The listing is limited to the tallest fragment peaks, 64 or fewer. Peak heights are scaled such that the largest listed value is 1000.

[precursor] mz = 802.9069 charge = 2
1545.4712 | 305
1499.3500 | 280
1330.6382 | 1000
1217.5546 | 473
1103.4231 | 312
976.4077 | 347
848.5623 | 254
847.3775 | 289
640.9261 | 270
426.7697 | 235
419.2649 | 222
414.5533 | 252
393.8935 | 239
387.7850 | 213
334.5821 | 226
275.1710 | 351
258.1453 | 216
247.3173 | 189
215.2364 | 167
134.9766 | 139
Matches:
1. RNENFADEVAALQK (high)
Modified residues: none
Precursor error: +2.4 ppm
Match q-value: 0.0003
Protein's organism: Candidatus Thiodictyon
Order not fixed by the main ion series: R1-E8, V9-A11, Q13-K14
Peak labels: y_2 = 275.17; b_8 = 976.41; b_11 = 1217.55; b_12 = 1330.64; y_2-NH3 = 258.15

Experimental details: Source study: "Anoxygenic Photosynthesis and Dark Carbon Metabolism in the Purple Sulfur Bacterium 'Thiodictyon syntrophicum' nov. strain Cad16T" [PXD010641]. Species: Candidatus Thiodictyon syntrophicum str. Cad16. Experimental condition: strain: Cad16T; genome: GCA_002813775.1; material: cells from in situ dialysis bag culture; medium: autotrophic Pfennig's medium II; setting: Lake Cadagno chemocline, in situ. Digest: trypsin. The instrument was Q Exactive, and the fragmentation method was HCD.